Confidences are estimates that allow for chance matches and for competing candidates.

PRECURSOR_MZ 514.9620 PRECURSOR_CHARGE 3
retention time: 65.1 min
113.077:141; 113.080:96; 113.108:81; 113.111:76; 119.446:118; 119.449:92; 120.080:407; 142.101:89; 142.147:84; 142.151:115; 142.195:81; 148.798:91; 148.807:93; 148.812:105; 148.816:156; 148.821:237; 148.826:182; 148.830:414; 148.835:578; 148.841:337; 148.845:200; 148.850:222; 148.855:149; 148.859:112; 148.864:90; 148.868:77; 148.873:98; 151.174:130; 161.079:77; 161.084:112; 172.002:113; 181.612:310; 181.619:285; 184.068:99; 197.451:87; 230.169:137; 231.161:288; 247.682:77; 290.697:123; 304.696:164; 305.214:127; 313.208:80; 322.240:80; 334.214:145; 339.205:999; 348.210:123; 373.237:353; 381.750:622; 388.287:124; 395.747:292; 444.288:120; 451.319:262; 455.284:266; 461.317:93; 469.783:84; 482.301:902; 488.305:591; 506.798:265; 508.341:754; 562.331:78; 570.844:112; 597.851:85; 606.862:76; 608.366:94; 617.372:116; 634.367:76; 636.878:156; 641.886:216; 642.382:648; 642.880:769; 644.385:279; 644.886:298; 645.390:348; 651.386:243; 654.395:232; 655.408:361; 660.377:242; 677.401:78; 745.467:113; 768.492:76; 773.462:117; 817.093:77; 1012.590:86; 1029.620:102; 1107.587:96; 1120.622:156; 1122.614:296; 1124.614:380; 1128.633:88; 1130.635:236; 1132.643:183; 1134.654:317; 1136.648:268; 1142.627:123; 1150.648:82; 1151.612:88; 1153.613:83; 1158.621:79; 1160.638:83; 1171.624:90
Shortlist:
#1 [+304.2071]-RFS[+79.9663]LFGK[+304.2071] (confidence 95%)
Calculated monoisotopic mass: 1541.8616 Da | Error: +1.6 ppm | Explained intensity: 23% | Backbone bonds with an ion: 6 of 6 | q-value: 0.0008 | Neutral mass: 1541.864 Da
Annotation: F immonium = 120.080; b1++ = 231.161; b2++ = 304.696; tag ion = 305.214; b3-H3PO4++ = 339.205; b4-H3PO4++ = 395.747; y1+ = 451.319; b1+ = 461.317; precursor-H3PO4+++ = 482.301; y2+ = 508.341; y3+ = 655.408; b3-H3PO4+ = 677.401; y4+ = 768.492

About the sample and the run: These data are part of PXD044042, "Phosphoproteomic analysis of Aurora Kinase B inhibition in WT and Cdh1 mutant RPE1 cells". Organism: Homo sapiens. Experimental condition: strain: RPE1; material: cells; tmt mix: wild type and Cdh1 mutant, barasertib and untreated. Proteins were proteolysed with trypsin. Instrument: Orbitrap Eclipse; fragmentation: HCD.